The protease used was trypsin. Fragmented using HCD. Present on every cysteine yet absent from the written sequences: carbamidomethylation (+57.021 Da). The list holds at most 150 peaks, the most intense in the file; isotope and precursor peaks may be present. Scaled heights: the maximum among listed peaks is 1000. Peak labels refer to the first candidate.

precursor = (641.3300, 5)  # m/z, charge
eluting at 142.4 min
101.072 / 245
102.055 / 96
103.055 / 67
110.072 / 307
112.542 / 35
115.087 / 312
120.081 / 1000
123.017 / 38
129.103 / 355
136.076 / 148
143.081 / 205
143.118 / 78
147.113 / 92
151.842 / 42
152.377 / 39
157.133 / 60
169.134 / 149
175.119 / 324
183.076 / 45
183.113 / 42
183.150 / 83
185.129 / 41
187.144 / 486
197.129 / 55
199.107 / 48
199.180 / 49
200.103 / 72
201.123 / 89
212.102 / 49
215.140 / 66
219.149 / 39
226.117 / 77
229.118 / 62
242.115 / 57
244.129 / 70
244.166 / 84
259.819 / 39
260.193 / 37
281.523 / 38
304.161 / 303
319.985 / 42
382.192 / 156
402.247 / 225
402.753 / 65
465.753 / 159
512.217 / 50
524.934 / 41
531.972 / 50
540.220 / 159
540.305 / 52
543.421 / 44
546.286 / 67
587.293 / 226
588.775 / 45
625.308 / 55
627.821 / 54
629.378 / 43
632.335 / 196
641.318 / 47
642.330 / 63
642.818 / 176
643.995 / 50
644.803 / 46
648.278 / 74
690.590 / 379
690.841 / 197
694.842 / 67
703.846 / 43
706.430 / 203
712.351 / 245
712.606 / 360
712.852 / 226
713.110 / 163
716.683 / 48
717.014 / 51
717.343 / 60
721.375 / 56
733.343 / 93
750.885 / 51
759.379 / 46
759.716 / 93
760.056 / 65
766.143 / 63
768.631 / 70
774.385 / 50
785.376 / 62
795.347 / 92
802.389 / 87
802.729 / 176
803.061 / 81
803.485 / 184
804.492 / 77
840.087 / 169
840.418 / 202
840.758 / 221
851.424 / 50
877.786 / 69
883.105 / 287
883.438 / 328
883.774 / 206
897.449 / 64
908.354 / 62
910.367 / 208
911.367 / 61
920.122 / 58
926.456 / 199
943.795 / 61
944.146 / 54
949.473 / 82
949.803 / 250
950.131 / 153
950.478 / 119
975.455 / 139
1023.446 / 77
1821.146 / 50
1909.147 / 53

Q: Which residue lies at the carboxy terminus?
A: R, arginine.

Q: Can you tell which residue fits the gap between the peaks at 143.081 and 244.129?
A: The interval measures 101.048 and matches threonine (T), residue mass 101.048.

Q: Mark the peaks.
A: y1 175.119 | y2 304.161 | y4 546.286 | y6 774.385 | y7²⁺ 465.753 | y9²⁺ 587.293 | y10²⁺ 644.803 | y17³⁺ 716.683 | y18³⁺ 759.379 | y19³⁺ 802.389 | y20³⁺ 840.087 | y21³⁺ 883.105 | y23³⁺ 949.473 | b2 143.081 | b3 244.129 | b3-H2O 226.117 | a2 115.087 | immonium Q 101.072 | immonium E 102.055 | immonium F 120.081 | y17³⁺ iso1 717.014 | y17³⁺ iso2 717.343 | y18³⁺ iso1 759.716 | y18³⁺ iso2 760.056 | y19³⁺ iso1 802.729 | y19³⁺ iso2 803.061 | y20³⁺ iso1 840.418 | y20³⁺ iso2 840.758 | y21³⁺ iso1 883.438 | y21³⁺ iso2 883.774 | y23³⁺ iso1 949.803 | y23³⁺ iso2 950.131

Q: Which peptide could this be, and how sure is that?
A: AATLAQELEKFNRDQKADQDRLDLEER (prob. 99%)